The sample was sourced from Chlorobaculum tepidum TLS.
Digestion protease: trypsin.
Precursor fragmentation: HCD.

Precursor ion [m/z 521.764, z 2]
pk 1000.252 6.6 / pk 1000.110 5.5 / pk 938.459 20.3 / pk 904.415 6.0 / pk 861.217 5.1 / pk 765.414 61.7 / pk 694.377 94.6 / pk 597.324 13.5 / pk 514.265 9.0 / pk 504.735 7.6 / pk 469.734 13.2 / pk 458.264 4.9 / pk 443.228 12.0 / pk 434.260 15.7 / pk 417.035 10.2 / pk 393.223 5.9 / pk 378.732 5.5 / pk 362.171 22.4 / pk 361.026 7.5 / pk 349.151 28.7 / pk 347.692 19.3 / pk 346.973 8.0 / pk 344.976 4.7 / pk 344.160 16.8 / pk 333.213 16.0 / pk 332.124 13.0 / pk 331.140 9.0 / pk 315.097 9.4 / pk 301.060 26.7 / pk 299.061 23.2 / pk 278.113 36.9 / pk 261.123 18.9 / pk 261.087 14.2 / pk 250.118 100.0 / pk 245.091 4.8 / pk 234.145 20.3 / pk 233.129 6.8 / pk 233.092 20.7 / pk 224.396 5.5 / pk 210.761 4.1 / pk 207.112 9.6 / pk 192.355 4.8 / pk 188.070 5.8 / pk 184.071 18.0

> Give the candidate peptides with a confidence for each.
NYAPYTVSK (confidence 0.99)

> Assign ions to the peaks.
internal PY-CO = 233.129, y2 = 234.145, a2 = 250.118, b2-NH3 = 261.087, internal PY = 261.123, b2 = 278.113, b3-H2O = 331.140, b3-NH3 = 332.124, y3 = 333.213, internal PYT-H2O = 344.160, y6^2 = 347.692, b3 = 349.151, internal PYT = 362.171, y4 = 434.260, y5 = 597.324, y6 = 694.377, y7 = 765.414

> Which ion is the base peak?
At m/z 250.118: a2, corresponding to the first 2 residues (NY), charge 1+, minus CO.